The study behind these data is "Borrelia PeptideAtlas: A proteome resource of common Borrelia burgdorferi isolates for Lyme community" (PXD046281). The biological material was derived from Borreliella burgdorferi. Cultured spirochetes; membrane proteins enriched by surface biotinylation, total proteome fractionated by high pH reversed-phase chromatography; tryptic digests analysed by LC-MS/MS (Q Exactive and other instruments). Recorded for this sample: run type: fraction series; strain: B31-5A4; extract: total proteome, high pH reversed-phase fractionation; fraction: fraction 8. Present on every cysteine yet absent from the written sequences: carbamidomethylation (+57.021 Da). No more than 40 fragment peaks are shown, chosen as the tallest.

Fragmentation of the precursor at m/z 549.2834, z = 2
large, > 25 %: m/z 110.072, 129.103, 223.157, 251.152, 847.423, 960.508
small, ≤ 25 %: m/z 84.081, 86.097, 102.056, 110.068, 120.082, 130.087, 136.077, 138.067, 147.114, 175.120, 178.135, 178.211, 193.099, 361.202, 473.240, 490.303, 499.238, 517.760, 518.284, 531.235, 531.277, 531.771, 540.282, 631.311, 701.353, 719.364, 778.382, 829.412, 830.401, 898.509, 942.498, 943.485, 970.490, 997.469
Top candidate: no peptide assigned
Neutral mass: 1096.552 Da